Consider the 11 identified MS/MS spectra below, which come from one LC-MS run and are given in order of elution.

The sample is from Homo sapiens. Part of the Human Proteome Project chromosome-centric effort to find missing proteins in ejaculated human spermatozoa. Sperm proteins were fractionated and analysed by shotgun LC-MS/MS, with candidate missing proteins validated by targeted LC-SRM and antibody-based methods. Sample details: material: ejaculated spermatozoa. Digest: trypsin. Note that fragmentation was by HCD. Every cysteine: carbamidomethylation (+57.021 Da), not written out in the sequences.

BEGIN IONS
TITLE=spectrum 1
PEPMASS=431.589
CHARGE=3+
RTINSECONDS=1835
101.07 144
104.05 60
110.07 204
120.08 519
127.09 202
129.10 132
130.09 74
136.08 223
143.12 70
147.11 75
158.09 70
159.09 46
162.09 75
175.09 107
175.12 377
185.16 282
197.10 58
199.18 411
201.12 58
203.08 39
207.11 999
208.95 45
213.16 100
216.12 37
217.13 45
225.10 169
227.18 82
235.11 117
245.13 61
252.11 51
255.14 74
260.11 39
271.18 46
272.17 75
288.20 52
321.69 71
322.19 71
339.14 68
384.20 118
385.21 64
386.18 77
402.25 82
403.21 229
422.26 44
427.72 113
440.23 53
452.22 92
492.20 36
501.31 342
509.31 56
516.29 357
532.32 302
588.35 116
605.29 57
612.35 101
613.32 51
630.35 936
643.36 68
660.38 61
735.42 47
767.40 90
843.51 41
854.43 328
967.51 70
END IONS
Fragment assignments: 175.12 (y1 +R) | 403.21 (y3 +PM) | 516.29 (y4 +I) | 767.40 (y6 +HN) | 384.20 (y6++) | 854.43 (y7 +S) | 427.72 (y7++) | 967.51 (y8 +I) | 227.18 (b2 +II) | 158.09 (y1-NH3) | 386.18 (y3-NH3) | 199.18 (a2) | 339.14 (int(SHN)) | 452.22 (int(ISHN)) | 104.05 (immonium M) | 110.07 (immonium H)
Assignment: IIVISHNIPMR
Probability: 98%
Next best: none
Precursor neutral mass: 1291.745 Da
Order not shown by the fragments: H6-N7, P9-M10

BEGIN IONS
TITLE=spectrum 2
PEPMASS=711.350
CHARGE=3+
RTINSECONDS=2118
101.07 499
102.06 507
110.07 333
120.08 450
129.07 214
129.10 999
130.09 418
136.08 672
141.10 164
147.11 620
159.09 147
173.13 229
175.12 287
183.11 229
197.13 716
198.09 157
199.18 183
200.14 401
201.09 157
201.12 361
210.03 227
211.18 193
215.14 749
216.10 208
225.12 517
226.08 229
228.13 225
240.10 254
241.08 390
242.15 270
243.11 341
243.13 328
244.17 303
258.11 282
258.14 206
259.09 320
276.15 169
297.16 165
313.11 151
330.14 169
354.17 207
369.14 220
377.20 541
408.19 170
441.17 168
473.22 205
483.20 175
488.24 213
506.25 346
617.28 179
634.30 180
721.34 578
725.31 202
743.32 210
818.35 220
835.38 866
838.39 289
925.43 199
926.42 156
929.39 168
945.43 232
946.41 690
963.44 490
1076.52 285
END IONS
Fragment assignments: 147.11 (y1 +K) | 276.15 (y2 +E) | 377.20 (y3 +T) | 506.25 (y4 +E) | 634.30 (y5 +Q) | 721.34 (y6 +S) | 835.38 (y7 +N) | 963.44 (y8 +Q) | 1076.52 (y9 +I) | 243.13 (b2 +EL) | 743.32 (b6) | 129.10 (y1-H2O) | 130.09 (y1-NH3) | 258.14 (y2-H2O) | 488.24 (y4-H2O) | 617.28 (y5-NH3) | 818.35 (y7-NH3) | 945.43 (y8-H2O) | 946.41 (y8-NH3) | 473.22 (y8-H2O++) | 225.12 (b2-H2O) | 354.17 (b3-H2O) | 725.31 (b6-H2O) | 838.39 (b7-H2O) | 925.43 (b8-H2O) | 926.42 (b8-NH3) | 102.06 (a1) | 215.14 (a2) | 173.13 (int(LS-CO)) | 183.11 (int(LS-H2O)) | 198.09 (int(SQ-H2O)) | 200.14 (int(NL-CO)) | 201.12 (int(LS)) | 216.10 (int(SQ)) | 228.13 (int(NL)) | 240.10 (int(EQ-H2O)) | 241.08 (int(EE-H2O)) | 242.15 (int(IQ)) | 243.11 (int(QN)) | 258.11 (int(EQ)) | 259.09 (int(EE)) | 330.14 (int(QNS)) | 101.07 (immonium Q)
Assignment: ELEEQNLSLIQNSQETEK
Probability: 99%
Next best: none
Precursor neutral mass: 2131.028 Da
Order not shown by the fragments: E1-L2, E3-N6, L7-L9

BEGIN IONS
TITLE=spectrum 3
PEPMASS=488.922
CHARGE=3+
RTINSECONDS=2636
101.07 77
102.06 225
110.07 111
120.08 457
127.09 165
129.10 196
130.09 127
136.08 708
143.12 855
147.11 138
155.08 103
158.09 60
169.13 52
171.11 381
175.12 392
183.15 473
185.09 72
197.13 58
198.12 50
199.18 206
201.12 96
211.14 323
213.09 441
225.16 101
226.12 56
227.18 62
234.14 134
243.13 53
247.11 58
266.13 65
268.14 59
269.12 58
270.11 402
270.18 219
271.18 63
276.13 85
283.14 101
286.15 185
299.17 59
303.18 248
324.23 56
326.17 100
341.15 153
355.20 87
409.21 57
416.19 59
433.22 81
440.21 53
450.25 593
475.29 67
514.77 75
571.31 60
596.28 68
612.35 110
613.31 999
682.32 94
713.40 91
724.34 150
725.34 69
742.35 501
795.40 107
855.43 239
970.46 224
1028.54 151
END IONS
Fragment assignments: 175.12 (y1 +R) | 303.18 (y2 +Q) | 450.25 (y3 +F) | 613.31 (y4 +Y) | 742.35 (y5 +E) | 855.43 (y6 +L) | 970.46 (y7 +D) | 171.11 (b2 +GL) | 270.18 (b3 +V) | 158.09 (y1-NH3) | 286.15 (y2-NH3) | 433.22 (y3-NH3) | 596.28 (y4-NH3) | 724.34 (y5-H2O) | 143.12 (a2) | 127.09 (int(GP-CO)) | 155.08 (int(GP)) | 185.09 (int(PD-CO)) | 213.09 (int(PD)) | 226.12 (int(AGP)) | 243.13 (int(LE)) | 270.11 (int(GPD)) | 276.13 (int(FQ)) | 326.17 (int(PDL)) | 341.15 (int(AGPD)) | 101.07 (immonium Q) | 102.06 (immonium E) | 120.08 (immonium F) | 136.08 (immonium Y)
Assignment: GLVAGPDLEYFQR
Probability: 99%
Next best: none
Precursor neutral mass: 1463.744 Da
Order not shown by the fragments: G1-L2, A4-P6

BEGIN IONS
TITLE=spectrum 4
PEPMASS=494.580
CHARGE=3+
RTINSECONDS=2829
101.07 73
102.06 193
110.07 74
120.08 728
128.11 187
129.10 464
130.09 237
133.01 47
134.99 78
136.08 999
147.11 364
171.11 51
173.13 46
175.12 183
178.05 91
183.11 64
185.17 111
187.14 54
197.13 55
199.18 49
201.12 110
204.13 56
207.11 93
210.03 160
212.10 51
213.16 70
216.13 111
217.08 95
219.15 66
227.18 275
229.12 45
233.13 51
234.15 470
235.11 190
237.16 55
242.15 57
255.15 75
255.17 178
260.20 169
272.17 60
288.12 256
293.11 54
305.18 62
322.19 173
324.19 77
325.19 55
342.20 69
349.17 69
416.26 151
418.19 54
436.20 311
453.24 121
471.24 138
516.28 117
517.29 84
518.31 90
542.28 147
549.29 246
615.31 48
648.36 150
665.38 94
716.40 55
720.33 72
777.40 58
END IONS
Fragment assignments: 147.11 (y1 +K) | 234.15 (y2 +S) | 349.17 (y3 +D) | 436.20 (y4 +S) | 549.29 (y5 +L) | 648.36 (y6 +V) | 777.40 (y7 +E) | 255.17 (b2 +[Acetyl]-LV) | 342.20 (b3 +S) | 471.24 (b4 +E) | 542.28 (b5 +A) | 129.10 (y1-H2O) | 130.09 (y1-NH3) | 216.13 (y2-H2O) | 418.19 (y4-H2O) | 237.16 (b2-H2O) | 324.19 (b3-H2O) | 453.24 (b4-H2O) | 128.11 (a1) | 227.18 (a2) | 173.13 (int(LS-CO)) | 183.11 (int(LS-H2O)) | 185.17 (int(VL-CO)) | 201.12 (int(LS)) | 207.11 (int(AY-CO)) | 213.16 (int(VL)) | 217.08 (int(SE)) | 229.12 (int(EV)) | 235.11 (int(AY)) | 288.12 (int(SEA)) | 293.11 (int(YE)) | 102.06 (immonium E) | 136.08 (immonium Y)
Assignment: [Acetyl]-LVSEAYEVLSDSK
Probability: 90%
Next best: none
Precursor neutral mass: 1480.718 Da
Order not shown by the fragments: L1-V2

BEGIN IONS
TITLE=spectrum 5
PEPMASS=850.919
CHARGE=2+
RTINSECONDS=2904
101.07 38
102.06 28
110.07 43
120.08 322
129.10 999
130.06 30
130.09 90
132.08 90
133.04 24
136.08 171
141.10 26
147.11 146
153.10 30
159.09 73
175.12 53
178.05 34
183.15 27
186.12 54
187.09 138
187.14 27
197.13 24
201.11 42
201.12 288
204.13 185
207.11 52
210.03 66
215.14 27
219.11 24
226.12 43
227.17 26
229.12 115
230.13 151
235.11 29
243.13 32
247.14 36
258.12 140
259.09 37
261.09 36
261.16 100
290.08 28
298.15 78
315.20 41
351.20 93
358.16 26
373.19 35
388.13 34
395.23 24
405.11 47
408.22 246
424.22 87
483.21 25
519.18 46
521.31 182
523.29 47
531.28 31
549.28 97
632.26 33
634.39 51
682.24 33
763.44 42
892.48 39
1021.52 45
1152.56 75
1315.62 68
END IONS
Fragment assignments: 147.11 (y1 +K) | 204.13 (y2 +G) | 351.20 (y3 +F) | 408.22 (y4 +G) | 521.31 (y5 +L) | 634.39 (y6 +I) | 763.44 (y7 +E) | 892.48 (y8 +E) | 1021.52 (y9 +E) | 1152.56 (y10 +M) | 1315.62 (y11 +Y) | 258.12 (b2 +AW) | 549.28 (b4 +KY) | 129.10 (y1-H2O) | 130.09 (y1-NH3) | 186.12 (y2-H2O) | 230.13 (a2) | 227.17 (int(IL)) | 259.09 (int(EE)) | 261.09 (int(ME)) | 388.13 (int(EEE)) | 519.18 (int(MEEE)) | 102.06 (immonium E) | 120.08 (immonium F) | 136.08 (immonium Y) | 159.09 (immonium W)
Assignment: AWKYMEEEILGFGK
Probability: 99%
Next best: none
Precursor neutral mass: 1699.823 Da
Order not shown by the fragments: A1-W2

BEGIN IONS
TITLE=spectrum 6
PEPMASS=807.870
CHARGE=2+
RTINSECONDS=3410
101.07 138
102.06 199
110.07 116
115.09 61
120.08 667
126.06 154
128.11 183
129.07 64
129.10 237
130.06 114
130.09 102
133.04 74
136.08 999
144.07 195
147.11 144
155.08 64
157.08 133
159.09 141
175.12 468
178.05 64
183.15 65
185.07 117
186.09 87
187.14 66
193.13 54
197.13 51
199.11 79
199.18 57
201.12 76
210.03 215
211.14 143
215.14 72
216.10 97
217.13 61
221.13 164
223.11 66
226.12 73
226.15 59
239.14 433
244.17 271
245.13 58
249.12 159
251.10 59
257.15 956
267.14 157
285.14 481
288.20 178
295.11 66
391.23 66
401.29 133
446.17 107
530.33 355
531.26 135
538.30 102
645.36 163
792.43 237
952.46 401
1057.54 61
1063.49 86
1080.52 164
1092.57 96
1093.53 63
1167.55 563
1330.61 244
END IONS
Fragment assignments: 175.12 (y1 +R) | 288.20 (y2 +I) | 401.29 (y3 +L) | 530.33 (y4 +E) | 645.36 (y5 +D) | 792.43 (y6 +F) | 952.46 (y7 +C) | 1080.52 (y8 +Q) | 1167.55 (y9 +S) | 1330.61 (y10 +Y) | 285.14 (b2 +[Acetyl]-EL) | 1063.49 (y8-NH3) | 267.14 (b2-H2O) | 144.07 (a1) | 257.15 (a2) | 216.10 (int(SQ)) | 223.11 (int(YS-CO)) | 251.10 (int(YS)) | 101.07 (immonium Q) | 102.06 (immonium E) | 120.08 (immonium F) | 133.04 (immonium C(cam)) | 136.08 (immonium Y)
Assignment: [Acetyl]-ELYSQCFDELIR
Probability: 90%
Next best: none
Precursor neutral mass: 1613.725 Da
Order not shown by the fragments: E1-L2

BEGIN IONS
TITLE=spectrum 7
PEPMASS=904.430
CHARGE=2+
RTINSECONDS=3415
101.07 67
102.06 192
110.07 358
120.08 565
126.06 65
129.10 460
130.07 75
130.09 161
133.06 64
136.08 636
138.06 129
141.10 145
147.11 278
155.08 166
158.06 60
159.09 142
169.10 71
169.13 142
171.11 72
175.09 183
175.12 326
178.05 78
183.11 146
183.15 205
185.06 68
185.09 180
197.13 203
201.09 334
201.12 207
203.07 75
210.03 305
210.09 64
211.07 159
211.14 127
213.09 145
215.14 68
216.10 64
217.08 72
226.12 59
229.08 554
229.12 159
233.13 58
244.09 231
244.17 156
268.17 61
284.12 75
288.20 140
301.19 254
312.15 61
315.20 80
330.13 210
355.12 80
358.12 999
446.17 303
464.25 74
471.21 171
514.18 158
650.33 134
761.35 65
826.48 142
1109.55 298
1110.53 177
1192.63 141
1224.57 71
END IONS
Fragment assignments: 147.11 (y1 +K) | 244.17 (y2 +P) | 301.19 (y3 +G) | 464.25 (y4 +Y) | 650.33 (y5 +W) | 1109.55 (y9) | 1224.57 (y10 +D) | 129.10 (y1-H2O) | 130.09 (y1-NH3) | 101.07 (immonium Q) | 102.06 (immonium E) | 120.08 (immonium F) | 136.08 (immonium Y) | 159.09 (immonium W)
Assignment: [Carbamyl]-NAELIDPSFQWYGPK
Probability: 90%
Next best: none
Precursor neutral mass: 1806.845 Da
Order not shown by the fragments: N1-I5, P7-Q10

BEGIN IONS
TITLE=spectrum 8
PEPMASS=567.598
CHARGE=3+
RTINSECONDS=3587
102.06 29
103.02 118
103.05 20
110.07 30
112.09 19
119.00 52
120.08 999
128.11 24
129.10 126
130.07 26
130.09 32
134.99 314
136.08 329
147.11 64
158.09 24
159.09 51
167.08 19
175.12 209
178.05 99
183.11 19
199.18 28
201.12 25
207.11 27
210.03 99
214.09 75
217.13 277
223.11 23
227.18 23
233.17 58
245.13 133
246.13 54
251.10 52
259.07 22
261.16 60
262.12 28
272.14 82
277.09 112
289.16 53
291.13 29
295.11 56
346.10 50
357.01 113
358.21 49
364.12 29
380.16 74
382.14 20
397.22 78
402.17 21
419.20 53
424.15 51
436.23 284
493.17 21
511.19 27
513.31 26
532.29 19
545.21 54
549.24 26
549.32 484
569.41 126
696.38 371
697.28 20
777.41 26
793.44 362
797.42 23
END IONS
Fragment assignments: 175.12 (y1 +R) | 289.16 (y2 +N) | 436.23 (y3 +F) | 549.32 (y4 +L) | 696.38 (y5 +F) | 793.44 (y6 +P) | 397.22 (y6++) | 251.10 (b2 +YS) | 545.21 (b4 +FM[Oxidation]) | 158.09 (y1-NH3) | 272.14 (y2-NH3) | 419.20 (y3-NH3) | 532.29 (y4-NH3) | 380.16 (b3-H2O) | 697.28 (b6-CH4SO) | 223.11 (a2) | 217.13 (int(FP-CO)) | 233.17 (int(FL-CO)) | 245.13 (int(FP)) | 259.07 (int(M[Oxidation]E-H2O)) | 261.16 (int(FL)) | 262.12 (int(FN)) | 277.09 (int(M[Oxidation]E)) | 295.11 (int(FM[Oxidation])) | 358.21 (int(PFL)) | 382.14 (int(SFM[Oxidation])) | 424.15 (int(FM[Oxidation]E)) | 511.19 (int(SFM[Oxidation]E)) | 102.06 (immonium E) | 112.09 (immonium R-NH3) | 120.08 (immonium F) | 136.08 (immonium Y)
Assignment: YSFM[Oxidation]ESFPFLFNR
Probability: 99%
Next best: none
Precursor neutral mass: 1699.772 Da
Order not shown by the fragments: Y1-S2, F3-M4, E5-F7

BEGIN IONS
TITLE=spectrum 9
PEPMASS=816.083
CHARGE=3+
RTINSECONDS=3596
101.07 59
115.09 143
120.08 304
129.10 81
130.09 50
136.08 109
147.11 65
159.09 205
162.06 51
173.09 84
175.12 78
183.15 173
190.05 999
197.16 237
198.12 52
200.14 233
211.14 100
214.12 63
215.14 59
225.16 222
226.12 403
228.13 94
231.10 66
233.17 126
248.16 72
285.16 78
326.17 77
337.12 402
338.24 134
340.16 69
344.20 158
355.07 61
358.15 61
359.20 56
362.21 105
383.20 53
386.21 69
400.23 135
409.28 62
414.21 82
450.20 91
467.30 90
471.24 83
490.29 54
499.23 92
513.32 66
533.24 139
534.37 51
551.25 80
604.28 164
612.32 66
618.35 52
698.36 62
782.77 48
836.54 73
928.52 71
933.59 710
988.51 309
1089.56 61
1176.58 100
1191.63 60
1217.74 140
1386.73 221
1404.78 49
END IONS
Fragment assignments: 147.11 (y1 +K) | 248.16 (y2 +T) | 618.35 (y5 +QIE) | 988.51 (y8 +PSW) | 1089.56 (y9 +T) | 1176.58 (y10 +S) | 1386.73 (y12 +PL) | 190.05 (b1 +[Acetyl]-M[Oxidation]) | 337.12 (b2 +F) | 450.20 (b3 +L) | 551.25 (b4 +T) | 129.10 (y1-H2O) | 130.09 (y1-NH3) | 359.20 (y3-H2O) | 386.21 (b3-CH4SO) | 533.24 (b4-H2O) | 604.28 (b5-H2O) | 162.06 (a1) | 173.09 (int(TA)) | 183.15 (int(PL-CO)) | 198.12 (int(PQ-CO)) | 211.14 (int(PL)) | 214.12 (int(VN)) | 215.14 (int(LT)) | 226.12 (int(PQ)) | 231.10 (int(ET)) | 285.16 (int(AVN)) | 340.16 (int(NPQ)) | 344.20 (int(FLT-H2O)) | 362.21 (int(FLT)) | 499.23 (int(PSWQ)) | 612.32 (int(PSWQI)) | 101.07 (immonium Q) | 120.08 (immonium F) | 159.09 (immonium W)
Assignment: [Acetyl]-M[Oxidation]FLTAVNPQPLSTPSWQIETK
Probability: 99%
Next best: none
Precursor neutral mass: 2445.227 Da
Order not shown by the fragments: A5-Q9, P10-L11, P14-W16, Q17-E19
Likely co-fragmented peptide: NLWGNLPPLLLPQR, 2+, precursor 815.98. Ions: 175.12 (y1) | 228.13 (b2) | 400.23 (y3) | 414.21 (b3) | 471.24 (b4) | 513.32 (y4) | 698.36 (b6) | 836.54 (y7) | 933.59 (y8) | 1217.74 (y11)

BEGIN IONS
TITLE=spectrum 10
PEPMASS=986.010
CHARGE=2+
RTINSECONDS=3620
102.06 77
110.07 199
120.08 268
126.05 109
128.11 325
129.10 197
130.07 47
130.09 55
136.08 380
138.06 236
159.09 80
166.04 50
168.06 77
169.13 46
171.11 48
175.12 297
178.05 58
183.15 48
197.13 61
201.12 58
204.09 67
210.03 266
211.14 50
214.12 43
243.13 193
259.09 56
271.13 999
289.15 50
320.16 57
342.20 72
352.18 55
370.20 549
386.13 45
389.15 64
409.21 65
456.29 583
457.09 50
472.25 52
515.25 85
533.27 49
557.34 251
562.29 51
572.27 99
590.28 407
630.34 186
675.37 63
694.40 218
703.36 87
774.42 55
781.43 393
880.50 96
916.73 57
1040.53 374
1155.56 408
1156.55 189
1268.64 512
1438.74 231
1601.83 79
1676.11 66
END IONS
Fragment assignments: 175.12 (y1 +R) | 456.29 (y4 +PAL) | 557.34 (y5 +T) | 694.40 (y6 +H) | 781.43 (y7 +S) | 880.50 (y8 +V) | 1040.53 (y9 +C) | 1155.56 (y10 +D) | 1268.64 (y11 +L) | 1438.74 (y13 +GI) | 1601.83 (y14 +Y) | 271.13 (b2 +[Acetyl]-LD) | 370.20 (b3 +V) | 533.27 (b4 +Y) | 590.28 (b5 +G) | 703.36 (b6 +I) | 352.18 (b3-H2O) | 515.25 (b4-H2O) | 572.27 (b5-H2O) | 128.11 (a1) | 243.13 (a2) | 342.20 (a3) | 562.29 (a5) | 675.37 (a6) | 171.11 (int(GI)) | 320.16 (int(VYG)) | 389.15 (int(LDC)) | 110.07 (immonium H) | 136.08 (immonium Y)
Assignment: [Acetyl]-LDVYGILDCVSHTPALR
Probability: 90%
Next best: none
Precursor neutral mass: 1970.005 Da
Order not shown by the fragments: L1-D2, P14-L16

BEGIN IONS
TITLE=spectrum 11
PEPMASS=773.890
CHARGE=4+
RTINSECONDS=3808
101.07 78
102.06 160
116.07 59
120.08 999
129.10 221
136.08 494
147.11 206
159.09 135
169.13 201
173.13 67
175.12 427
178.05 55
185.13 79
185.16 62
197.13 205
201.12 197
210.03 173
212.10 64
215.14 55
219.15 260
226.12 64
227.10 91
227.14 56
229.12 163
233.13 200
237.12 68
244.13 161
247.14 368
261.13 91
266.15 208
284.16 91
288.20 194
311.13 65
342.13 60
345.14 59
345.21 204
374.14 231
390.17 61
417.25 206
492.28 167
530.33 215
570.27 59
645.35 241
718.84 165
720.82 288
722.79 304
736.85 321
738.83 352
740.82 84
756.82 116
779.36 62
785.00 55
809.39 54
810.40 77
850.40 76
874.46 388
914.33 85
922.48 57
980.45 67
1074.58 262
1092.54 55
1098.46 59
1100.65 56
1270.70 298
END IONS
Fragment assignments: 175.12 (y1 +R) | 417.25 (y3 +LE) | 530.33 (y4 +I) | 645.35 (y5 +D) | 874.46 (y7 +TQ) | 1074.58 (y9 +SI) | 1270.70 (y11 +PV) | 247.14 (b2 +FV) | 850.40 (b7) | 219.15 (a2) | 266.15 (int(PVS-H2O)) | 284.16 (int(PVS)) | 345.14 (int(TQD)) | 374.14 (int(PEM[Oxidation])) | 390.17 (int(PYE)) | 101.07 (immonium Q) | 102.06 (immonium E) | 120.08 (immonium F) | 136.08 (immonium Y)
Assignment: FVVDPYEEAQGPEM[Oxidation]LTPVSITQDILER
Probability: 90%
Next best: none
Precursor neutral mass: 3091.531 Da
Order not shown by the fragments: F1-V2, V3-E7, E8-T16, P17-V18, S19-I20, T21-Q22, L25-E26